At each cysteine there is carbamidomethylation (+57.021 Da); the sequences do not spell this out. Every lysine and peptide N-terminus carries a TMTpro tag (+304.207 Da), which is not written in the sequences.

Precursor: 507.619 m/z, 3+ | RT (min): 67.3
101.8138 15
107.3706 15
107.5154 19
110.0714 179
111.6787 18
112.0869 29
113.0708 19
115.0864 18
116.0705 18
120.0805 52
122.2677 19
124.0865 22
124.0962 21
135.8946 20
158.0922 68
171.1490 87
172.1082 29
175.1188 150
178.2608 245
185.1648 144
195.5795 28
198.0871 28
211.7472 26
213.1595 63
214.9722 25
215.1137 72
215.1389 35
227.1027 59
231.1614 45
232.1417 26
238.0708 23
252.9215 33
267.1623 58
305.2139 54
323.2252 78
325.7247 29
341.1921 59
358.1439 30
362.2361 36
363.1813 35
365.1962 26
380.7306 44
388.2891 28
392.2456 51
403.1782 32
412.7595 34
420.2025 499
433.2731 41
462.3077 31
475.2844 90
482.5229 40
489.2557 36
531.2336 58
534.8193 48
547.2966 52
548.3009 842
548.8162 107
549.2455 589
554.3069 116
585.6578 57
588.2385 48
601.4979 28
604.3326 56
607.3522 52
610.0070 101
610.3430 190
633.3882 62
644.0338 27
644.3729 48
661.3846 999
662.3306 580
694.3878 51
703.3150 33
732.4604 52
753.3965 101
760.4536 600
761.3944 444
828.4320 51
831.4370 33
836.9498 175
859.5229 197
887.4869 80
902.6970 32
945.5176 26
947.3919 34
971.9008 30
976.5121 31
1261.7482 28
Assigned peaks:
* 175.1188 = y1 +R
* 232.1417 = y2 +G
* 363.1813 = y3 +M
* 420.2025 = y4 +G
* 549.2455 = y5 +E
* 662.3306 = y6 +I
* 761.3944 = y7 +V
* 362.2361 = b1 +G
* 433.2731 = b2 +A
* 548.3009 = b3 +D
* 661.3846 = b4 +L
* 760.4536 = b5 +V
* 859.5229 = b6 +V
* 158.0922 = y1-NH3
* 215.1137 = y2-NH3
* 403.1782 = y4-NH3
* 531.2336 = y5-H2O
* 633.3882 = a4
* 732.4604 = a5
* 185.1648 = int LV-CO
* 213.1595 = int LV
* 112.0869 = immonium R-NH3
* 305.2139 = whole tag
Sequence: GADLVVIEGMGR, probability 99%
Modifications: only the fixed ones; Intensity explained: 63%; Bond coverage: 11 of 11; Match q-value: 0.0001; Taxon: Mus musculus; Precursor neutral mass: 1519.835 Da

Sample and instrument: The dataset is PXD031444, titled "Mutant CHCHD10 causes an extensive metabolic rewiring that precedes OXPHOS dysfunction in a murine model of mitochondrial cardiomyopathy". Taxonomy: Mus musculus. Experimental condition: material: heart. Proteins were cut into peptides with trypsin. The instrument was Orbitrap Fusion Lumos, and the fragmentation method was HCD.